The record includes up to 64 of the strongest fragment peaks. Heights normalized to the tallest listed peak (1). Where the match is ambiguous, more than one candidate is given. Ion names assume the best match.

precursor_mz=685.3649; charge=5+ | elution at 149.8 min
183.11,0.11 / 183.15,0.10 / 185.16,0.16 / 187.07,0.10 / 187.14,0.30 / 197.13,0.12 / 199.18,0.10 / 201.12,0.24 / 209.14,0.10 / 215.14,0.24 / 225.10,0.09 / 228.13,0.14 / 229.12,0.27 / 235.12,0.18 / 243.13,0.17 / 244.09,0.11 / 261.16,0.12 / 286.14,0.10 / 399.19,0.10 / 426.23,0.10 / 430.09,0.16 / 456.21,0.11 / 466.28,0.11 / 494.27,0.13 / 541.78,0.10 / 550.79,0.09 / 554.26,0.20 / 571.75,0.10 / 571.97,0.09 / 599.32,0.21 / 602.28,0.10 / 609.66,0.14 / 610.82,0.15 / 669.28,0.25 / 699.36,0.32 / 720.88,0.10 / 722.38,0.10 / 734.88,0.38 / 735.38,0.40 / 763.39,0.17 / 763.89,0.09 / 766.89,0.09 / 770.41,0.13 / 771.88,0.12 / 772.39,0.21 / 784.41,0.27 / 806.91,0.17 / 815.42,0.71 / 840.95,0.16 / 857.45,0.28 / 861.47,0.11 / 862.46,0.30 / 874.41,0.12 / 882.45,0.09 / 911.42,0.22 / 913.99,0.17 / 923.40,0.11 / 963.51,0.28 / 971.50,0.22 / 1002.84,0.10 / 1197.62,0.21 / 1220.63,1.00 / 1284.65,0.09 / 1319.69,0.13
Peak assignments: 215.14 (a2+), 243.13 (b2+), 541.78 (y10-H2O++), 550.79 (y10++), 599.32 (y11++), 699.36 (b11++), 734.88 (b12++), 735.38 (b12++ M+1), 763.39 (y7+), 766.89 (y14++), 784.41 (b13++), 806.91 (y15-NH3++), 815.42 (y15++), 840.95 (b14++), 862.46 (y8+), 963.51 (y9+), 1197.62 (y11+), 1284.65 (y12+)
Assignment: IEKVEQLYHEQAVLIPTFSPHTVSTTEGIR [90%]
Calculated monoisotopic mass: 3421.7882 Da | Error: -0.0 ppm | Share of listed intensity explained: 37% | Protein: Calcium/calmodulin-dependent protein kinase II association-domain domain-containing protein (CT1354, Q8KCQ9) | Residues: 30-59 | Measured neutral mass: 3421.788 Da | Order not shown by the fragments: I1-E2, K3-Q11, T17-F18, S24-R30

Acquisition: The material is from Chlorobaculum tepidum TLS. Sample details: material: whole cell lysate; time: 20 hours post incubation. Digestion: trypsin. Fragment ions were generated by HCD.